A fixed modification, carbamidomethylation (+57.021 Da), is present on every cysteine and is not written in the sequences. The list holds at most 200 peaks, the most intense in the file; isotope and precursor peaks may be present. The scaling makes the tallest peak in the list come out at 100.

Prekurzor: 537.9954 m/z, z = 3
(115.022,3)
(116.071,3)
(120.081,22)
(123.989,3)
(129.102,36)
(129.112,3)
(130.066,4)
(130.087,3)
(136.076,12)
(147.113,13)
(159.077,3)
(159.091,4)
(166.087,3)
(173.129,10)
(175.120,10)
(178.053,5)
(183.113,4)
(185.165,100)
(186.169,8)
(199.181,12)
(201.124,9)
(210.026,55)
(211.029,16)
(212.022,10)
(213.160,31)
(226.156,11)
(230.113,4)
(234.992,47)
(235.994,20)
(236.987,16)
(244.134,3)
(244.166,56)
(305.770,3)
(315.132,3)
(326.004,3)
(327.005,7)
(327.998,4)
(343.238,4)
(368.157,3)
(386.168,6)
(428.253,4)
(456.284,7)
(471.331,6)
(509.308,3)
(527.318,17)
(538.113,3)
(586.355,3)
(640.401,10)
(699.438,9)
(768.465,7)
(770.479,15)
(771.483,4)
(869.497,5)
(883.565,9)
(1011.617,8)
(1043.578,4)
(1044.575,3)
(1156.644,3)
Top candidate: VIISSTGALALDKVPK - confident, 99%
Chemical formula: C73H130N18O22; Monoisotopic mass: 1610.9607 Da; Precursor mass error: +2.3 ppm; Intensity explained: 52%; Bond coverage: 10 of 15; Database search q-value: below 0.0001; Organism: Toxoplasma gondii
Fragment matches: 147.113 [y1], 244.166 [y2], 343.238 [y3], 471.331 [y4], 586.355 [y5], 699.438 [y6], 770.479 [y7], 883.565 [y8], 1011.617 [y10], 213.160 [b2], 129.102 [y1-18], 130.087 [y1-17], 226.156 [y2-18], 185.165 [a2], 159.077 [TG internal], 173.129 [IS-28 internal], 183.113 [IS-18 internal], 201.124 [IS internal], 230.113 [TGA internal], 428.253 [ALDK internal], 456.284 [LDKV internal], 186.169 [a2 13C], 771.483 [y7 13C]

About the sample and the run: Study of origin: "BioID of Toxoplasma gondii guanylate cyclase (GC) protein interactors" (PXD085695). In terms of species, the sample is from Toxoplasma gondii RH. Sample details: strain: RH; material: tachyzoites (purified from human foreskin fibroblasts); treatment: biotin 160 µM; time: 18 h; medium: D10 medium on human foreskin fibroblasts; extract: streptavidin pull-down of biotinylated proteins, on-bead trypsin digest. Enzymatic digestion was performed using trypsin. The mass spectrometer was Q Exactive.